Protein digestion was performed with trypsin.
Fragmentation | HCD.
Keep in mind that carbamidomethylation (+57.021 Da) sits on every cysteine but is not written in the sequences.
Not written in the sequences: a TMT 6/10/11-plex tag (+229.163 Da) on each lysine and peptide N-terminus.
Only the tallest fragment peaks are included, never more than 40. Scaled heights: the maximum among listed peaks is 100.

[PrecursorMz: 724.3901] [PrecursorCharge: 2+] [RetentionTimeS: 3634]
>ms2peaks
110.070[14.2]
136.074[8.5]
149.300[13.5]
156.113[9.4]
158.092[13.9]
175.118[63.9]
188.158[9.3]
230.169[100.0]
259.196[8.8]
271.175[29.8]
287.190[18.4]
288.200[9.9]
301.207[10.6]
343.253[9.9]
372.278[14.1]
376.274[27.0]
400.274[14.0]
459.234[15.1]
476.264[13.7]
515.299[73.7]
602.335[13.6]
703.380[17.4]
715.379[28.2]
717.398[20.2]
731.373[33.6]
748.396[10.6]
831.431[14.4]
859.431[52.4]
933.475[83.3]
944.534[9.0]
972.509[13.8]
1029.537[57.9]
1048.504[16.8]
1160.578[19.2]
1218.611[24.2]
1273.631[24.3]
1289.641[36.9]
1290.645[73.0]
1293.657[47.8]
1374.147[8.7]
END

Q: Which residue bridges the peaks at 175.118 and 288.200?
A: The spacing of 113.082 matches leucine or isoleucine (L/I), whose residue mass is 113.084.

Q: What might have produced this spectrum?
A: GLDSEQLGMLR 99%

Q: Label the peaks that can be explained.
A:
158.092 → y_1-NH3
175.118 → y_1
230.169 → whole tag
259.196 → a_1
271.175 → y_2-NH3
287.190 → b_1
288.200 → y_2
372.278 → a_2
400.274 → b_2
459.234 → y_4-NH3
476.264 → y_4
515.299 → b_3
602.335 → b_4
703.380 → a_5
715.379 → prec-H2O^2+
717.398 → y_6
731.373 → b_5
831.431 → a_6
859.431 → b_6
933.475 → y_8
972.509 → b_7
1029.537 → b_8
1048.504 → y_9
1160.578 → b_9